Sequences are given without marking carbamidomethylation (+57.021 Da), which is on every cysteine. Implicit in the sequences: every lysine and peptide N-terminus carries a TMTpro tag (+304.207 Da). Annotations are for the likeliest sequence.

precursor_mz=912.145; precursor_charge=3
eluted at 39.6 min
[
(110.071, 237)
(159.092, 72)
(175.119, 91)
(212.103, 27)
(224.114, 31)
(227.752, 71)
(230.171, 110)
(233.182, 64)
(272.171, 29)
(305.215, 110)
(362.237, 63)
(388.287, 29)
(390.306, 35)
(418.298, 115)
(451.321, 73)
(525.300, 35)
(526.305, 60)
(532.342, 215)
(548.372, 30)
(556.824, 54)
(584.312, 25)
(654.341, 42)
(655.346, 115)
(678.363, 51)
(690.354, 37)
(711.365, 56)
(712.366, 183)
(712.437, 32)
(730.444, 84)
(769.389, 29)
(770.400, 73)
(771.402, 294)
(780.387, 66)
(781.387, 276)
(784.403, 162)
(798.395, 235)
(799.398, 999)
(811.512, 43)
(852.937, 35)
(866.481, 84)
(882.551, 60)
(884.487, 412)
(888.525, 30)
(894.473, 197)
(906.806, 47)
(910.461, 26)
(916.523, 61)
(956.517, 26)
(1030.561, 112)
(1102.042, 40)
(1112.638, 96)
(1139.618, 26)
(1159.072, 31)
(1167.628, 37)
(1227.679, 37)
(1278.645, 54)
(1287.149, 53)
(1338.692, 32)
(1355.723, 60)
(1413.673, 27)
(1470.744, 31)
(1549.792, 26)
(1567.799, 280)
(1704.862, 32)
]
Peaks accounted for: 175.119 -> y1 +R, 811.512 -> y4 +GFK, 882.551 -> y5 +A, 1112.638 -> y7 +TE, 556.824 -> y7(2+), 1227.679 -> y8 +D, 1355.723 -> y9 +Q, 678.363 -> y9(2+), 1470.744 -> y10 +D, 1567.799 -> y11 +P, 784.403 -> y11(2+), 1704.862 -> y12 +H, 852.937 -> y12(2+), 1102.042 -> y16(2+), 1159.072 -> y17(2+) +N, 418.298 -> b1 +L, 532.342 -> b2 +N, 730.444 -> b4 +PT, 916.523 -> b5 +W, 1030.561 -> b6 +N, 1167.628 -> b7 +H, 584.312 -> b7(2+), 690.354 -> b9(2+) +PD, 1338.692 -> y9-NH3, 1549.792 -> y11-H2O, 712.437 -> b4-H2O, 390.306 -> a1, 888.525 -> a5, 110.071 -> immonium H, 159.092 -> immonium W, 305.215 -> intact tag
Peptide matches:
- LNPTWNHPDQDTEAGFKR (99%)
Mods: only the fixed ones; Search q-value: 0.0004; Protein's organism: Homo sapiens; Measured neutral mass: 2733.413 Da; Residues whose order the peaks leave open: P3-T4, T12-E13, G15-K17

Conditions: Species sampled: Homo sapiens. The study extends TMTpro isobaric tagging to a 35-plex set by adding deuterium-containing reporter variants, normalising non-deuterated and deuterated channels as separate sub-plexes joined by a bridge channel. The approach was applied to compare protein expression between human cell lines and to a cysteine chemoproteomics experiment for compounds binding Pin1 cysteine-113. Sample conditions: material: cells. Proteolysis: trypsin. Precursors were fragmented using HCD.